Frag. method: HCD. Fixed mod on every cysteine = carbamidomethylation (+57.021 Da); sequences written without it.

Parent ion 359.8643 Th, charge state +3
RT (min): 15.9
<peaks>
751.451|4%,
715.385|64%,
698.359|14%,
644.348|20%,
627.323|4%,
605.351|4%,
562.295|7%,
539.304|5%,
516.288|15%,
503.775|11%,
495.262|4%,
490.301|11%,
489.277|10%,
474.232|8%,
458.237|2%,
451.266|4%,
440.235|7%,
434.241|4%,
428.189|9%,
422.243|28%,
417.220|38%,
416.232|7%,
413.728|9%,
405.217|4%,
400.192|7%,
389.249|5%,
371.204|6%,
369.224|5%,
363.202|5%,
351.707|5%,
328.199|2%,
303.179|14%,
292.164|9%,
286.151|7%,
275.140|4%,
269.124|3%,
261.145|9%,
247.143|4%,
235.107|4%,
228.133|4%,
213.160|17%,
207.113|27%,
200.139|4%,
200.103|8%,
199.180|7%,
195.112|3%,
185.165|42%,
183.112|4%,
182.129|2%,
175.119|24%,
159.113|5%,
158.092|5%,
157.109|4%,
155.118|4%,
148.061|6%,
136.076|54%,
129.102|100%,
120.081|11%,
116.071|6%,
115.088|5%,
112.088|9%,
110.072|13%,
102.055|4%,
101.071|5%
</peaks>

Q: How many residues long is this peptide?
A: It has 9 residues.

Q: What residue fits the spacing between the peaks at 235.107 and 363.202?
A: They sit 128.095 apart, and that matches lysine (K) (residue mass 128.095).

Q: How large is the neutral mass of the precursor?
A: Take the m/z, subtract 1.00728, multiply what remains by 3, and you get 1076.571 Da.

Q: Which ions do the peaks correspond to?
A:
175.119 y1 +R
303.179 y2 +Q
417.220 y3 +N
516.288 y4 +V
644.348 y5 +Q
715.385 y6 +A
422.243 y7^2 +K
503.775 y8^2 +Y
235.107 b2 +AY
363.202 b3 +K
434.241 b4 +A
562.295 b5 +Q
157.109 y1-H2O
158.092 y1-NH3
286.151 y2-NH3
400.192 y3-NH3
627.323 y5-NH3
698.359 y6-NH3
413.728 y7-NH3^2
495.262 y8-NH3^2
416.232 b4-H2O
207.113 a2
200.103 internal AQ
200.139 internal KA
228.133 internal QV
292.164 internal YK
328.199 internal KAQ
101.071 Q immonium
112.088 R-NH3 immonium
136.076 Y immonium

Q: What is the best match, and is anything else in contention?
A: AYKAQVNQR
Estimated confidence: almost certain

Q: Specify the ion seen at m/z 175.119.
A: Ion y1 is the peak at m/z 175.119: the last residue (R), charge 1+.

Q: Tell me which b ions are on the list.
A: b2, b3, b4 and b5.

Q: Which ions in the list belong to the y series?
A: y1, y2, y3, y4, y5, y6, y7 and y8.

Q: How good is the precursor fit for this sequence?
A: Theory gives m/z 359.8648; the error is then -1.5 ppm.